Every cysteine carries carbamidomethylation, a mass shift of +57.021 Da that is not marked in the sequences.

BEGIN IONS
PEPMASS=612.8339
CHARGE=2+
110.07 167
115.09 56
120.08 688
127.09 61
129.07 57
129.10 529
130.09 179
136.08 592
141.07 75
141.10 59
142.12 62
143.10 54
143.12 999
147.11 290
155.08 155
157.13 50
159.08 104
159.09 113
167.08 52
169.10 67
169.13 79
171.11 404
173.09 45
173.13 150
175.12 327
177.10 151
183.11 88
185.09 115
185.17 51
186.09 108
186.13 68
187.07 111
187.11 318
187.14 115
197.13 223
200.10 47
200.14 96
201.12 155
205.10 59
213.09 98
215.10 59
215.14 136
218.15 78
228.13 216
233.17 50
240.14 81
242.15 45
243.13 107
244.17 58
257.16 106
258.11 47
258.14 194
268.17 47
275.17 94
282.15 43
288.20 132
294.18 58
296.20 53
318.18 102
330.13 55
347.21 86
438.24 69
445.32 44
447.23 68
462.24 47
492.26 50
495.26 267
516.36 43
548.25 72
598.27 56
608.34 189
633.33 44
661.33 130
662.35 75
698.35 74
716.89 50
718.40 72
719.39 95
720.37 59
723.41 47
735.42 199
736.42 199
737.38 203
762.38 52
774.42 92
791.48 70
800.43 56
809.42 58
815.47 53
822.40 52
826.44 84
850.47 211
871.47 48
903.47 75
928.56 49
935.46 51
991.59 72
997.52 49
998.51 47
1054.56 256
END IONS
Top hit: AVGFLEIGYQK
Probability correct: 0.99
Modifications: none | Precursor error: -1.4 ppm | Share of listed intensity explained: 49% | Bonds covered: 9 of 10 | Source protein: Alpha-2-macroglobulin-like protein 1 (A2ML1, A8K2U0) | Location: 1002-1012 | Organism: Homo sapiens
Fragment annotation: Imm-F (120.08); y1-H2O (129.10); y1-NH3 (130.09); Imm-Y (136.08); a2 (143.12); y1 (147.11); b2 (171.11); internal-GF-CO (177.10); a3 (200.14); internal-GF (205.10); internal-LE-CO (215.14); b3 (228.13); internal-LE (243.13); y2-H2O (257.16); y2-NH3 (258.14); y2 (275.17); internal-GFL (318.18); y3 (438.24); internal-GFLE (447.23); y4 (495.26); y5 (608.34); y6 (737.38); y7 (850.47); y9 (1054.56)

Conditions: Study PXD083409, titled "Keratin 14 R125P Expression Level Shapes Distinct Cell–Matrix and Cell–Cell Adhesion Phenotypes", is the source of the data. This sample is of Homo sapiens origin. Sample conditions: material: integrin adhesion complexes from keratinocytes; time: 72 h culture; extract: DTBP-crosslinked integrin adhesion complex isolation, in-gel trypsin digestion. Proteins were proteolysed with trypsin. Acquisition was done on Q Exactive HF.